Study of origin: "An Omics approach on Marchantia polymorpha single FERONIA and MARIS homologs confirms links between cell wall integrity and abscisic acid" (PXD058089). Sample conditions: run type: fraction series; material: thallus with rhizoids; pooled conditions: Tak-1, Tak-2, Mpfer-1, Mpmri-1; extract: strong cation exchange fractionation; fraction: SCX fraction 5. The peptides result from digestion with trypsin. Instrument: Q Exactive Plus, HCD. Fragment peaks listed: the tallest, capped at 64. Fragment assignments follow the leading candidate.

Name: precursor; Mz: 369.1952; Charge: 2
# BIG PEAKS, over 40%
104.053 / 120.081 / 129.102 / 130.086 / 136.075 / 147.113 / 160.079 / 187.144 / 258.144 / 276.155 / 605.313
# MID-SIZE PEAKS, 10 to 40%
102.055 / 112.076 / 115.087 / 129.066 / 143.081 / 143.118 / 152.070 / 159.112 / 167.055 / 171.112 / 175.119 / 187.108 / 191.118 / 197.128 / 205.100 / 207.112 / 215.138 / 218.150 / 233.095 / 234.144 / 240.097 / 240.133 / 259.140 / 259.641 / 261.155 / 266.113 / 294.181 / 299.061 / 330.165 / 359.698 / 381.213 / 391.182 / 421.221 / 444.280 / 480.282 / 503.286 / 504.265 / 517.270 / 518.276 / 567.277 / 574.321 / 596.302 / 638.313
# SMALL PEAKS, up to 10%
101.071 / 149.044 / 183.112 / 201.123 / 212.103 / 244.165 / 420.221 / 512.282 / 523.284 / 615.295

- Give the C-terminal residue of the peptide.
  Lysine (K).

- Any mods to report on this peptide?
  Nope.

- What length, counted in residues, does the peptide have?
  Its length is 7 residues.

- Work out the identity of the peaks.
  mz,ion
120.081,imm(F)
129.102,y1-H2O
130.086,y1-NH3
143.118,a2
147.113,y1
171.112,b2
234.144,y2
258.144,a3
381.213,y3
567.277,y5
638.313,y6

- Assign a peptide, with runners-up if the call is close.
  VADAFSK [probable]

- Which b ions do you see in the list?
  b2.

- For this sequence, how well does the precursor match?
  Calculated m/z: 369.1951; error: +0.4 ppm.

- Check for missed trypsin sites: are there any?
  None.